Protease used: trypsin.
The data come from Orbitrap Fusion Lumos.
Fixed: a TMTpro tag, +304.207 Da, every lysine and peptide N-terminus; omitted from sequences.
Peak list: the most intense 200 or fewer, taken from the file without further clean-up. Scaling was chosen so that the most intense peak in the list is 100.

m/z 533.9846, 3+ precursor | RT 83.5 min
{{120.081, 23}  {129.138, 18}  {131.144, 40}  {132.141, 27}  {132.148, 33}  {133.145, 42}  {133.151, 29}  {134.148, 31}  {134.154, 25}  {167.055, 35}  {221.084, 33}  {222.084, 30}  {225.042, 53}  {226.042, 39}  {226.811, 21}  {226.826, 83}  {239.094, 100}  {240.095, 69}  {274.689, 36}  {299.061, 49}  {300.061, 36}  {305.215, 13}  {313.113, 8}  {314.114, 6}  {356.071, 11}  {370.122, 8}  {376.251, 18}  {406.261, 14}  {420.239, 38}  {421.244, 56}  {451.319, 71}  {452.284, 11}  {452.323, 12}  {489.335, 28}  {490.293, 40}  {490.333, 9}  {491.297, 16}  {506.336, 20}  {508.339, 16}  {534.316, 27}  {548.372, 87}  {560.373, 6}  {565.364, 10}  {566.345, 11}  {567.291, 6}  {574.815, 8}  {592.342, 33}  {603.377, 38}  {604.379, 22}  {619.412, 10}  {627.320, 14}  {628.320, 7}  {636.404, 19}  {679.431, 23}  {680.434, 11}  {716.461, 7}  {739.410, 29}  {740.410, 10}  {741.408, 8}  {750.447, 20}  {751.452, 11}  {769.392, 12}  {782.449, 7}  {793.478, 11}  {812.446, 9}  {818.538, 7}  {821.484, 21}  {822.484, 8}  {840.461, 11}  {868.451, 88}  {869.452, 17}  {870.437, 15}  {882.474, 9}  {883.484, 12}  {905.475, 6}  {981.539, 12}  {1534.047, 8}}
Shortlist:
1. TWFELAPK (0.99)
Modified residues: only the fixed ones | Calculated mass: 1598.9318 Da | Error: +0.1 ppm
Fragment annotation: immonium F at 120.08; reporter ion at 129.14; reporter ion at 131.14; reporter ion at 132.14; reporter ion at 132.15; reporter ion at 133.15; reporter ion at 133.15; reporter ion at 134.15; reporter ion at 134.15; y(2)++ at 274.69; whole tag at 305.22; b(1)+ at 406.26; y(1)+ at 451.32; y(1)+ M+1 at 452.32; y(2)+ at 548.37; b(2)+ at 592.34; y(3)+ at 619.41; b(3)+ at 739.41; a(4)+ at 840.46; b(4)+ at 868.45; b(4)+ M+1 at 869.45; b(5)+ at 981.54
Likely interfering peptide: NALLAALSHDLR, 3+, precursor 533.32. Ions: b(2)+ at 490.29; b(3)+ at 603.38; y(5)+ at 627.32; b(4)+ at 716.46; y(6)+ at 740.41; y(8)+ at 882.47